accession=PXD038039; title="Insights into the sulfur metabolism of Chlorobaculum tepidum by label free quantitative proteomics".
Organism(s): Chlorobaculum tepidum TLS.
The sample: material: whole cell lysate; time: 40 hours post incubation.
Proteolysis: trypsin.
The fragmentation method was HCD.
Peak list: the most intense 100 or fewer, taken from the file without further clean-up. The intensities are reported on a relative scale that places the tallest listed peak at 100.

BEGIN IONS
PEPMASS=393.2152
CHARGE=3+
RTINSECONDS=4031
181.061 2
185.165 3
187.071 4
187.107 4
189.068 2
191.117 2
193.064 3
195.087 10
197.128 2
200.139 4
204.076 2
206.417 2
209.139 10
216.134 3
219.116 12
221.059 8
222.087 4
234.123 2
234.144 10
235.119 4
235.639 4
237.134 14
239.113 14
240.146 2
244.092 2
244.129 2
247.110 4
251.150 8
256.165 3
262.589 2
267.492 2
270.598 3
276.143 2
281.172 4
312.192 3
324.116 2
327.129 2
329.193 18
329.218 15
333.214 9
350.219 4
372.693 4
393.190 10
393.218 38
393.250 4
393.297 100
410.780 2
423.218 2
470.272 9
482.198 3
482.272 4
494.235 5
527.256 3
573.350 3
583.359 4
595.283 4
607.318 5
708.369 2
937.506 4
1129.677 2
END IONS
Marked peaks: 234.144 -> y2, 333.214 -> y3, 470.272 -> y4, 235.639 -> y4^2+, 583.359 -> y5, 239.113 -> b2, 482.198 -> b5, 595.283 -> b6, 708.369 -> b7, 423.218 -> b8^2+, 216.134 -> y2-H2O, 393.218 -> precursor^3+, 244.092 -> GEG internal, 350.219 -> LHV internal
Candidates: {"THGEGLLHVSK": "almost certain, 99%"}
PTMs: none | Theoretical neutral mass: 1176.6251 Da | Matched intensity: 26% | Bond coverage: 6 of 10 | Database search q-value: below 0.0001 | Source protein: 4-hydroxybutyrate coenzyme A transferase (cat2, Q8KGD9) | Organism: Chlorobaculum tepidum | Stretches of unproven order: T1-H2, G3-G5, S10-K11